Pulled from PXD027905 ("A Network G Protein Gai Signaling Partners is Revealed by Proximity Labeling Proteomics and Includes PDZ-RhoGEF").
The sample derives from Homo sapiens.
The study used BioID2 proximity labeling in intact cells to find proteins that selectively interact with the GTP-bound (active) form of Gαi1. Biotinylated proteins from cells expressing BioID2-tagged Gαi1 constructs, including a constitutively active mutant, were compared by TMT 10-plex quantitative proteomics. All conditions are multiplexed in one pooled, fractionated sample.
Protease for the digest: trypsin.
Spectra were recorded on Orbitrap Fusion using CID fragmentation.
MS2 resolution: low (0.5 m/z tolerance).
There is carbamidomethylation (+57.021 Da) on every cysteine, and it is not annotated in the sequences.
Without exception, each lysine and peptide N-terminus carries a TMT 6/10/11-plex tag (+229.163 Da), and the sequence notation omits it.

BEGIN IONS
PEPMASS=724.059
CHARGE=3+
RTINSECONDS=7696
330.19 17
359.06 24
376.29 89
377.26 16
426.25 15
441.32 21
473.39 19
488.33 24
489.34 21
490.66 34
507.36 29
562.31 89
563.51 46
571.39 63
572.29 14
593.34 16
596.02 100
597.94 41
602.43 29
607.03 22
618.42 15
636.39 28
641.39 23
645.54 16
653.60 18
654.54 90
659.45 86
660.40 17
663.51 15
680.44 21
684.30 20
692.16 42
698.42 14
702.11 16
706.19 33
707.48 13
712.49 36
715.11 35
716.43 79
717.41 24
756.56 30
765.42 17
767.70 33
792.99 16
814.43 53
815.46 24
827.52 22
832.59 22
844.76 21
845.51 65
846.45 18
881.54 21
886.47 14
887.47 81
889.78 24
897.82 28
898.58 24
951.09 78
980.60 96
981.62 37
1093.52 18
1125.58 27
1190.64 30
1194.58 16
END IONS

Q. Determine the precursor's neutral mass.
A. The calculation (m/z − 1.00728) × 3 returns 2169.155 Da.

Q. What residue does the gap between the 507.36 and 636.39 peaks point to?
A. The gap equals 129.03 and corresponds to glutamate (E), which has a residue mass of 129.04.

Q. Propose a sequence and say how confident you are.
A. EVIPVNVPEAQEEMK
Assignment confidence: 0.85
Other possibilities: VHVNSVNPNYTGGEPK - 0.10

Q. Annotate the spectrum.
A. 376.29 is y_1, 507.36 is y_2, 636.39 is y_3, 765.42 is y_4, 1093.52 is y_7, 1190.64 is y_8, 596.02 is y_8++, 645.54 is y_9++, 571.39 is b_3, 881.54 is b_6, 980.60 is b_7, 490.66 is b_7++, 832.59 is b_13++, 618.42 is y_3-H2O, 767.70 is b_12++ or b_5, 377.26 is y_1 13C, 572.29 is b_3 13C, 981.62 is b_7 13C

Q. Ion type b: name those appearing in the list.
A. b3, b6, b7 and b13.

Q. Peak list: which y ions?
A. y1, y2, y3, y4, y7, y8 and y9.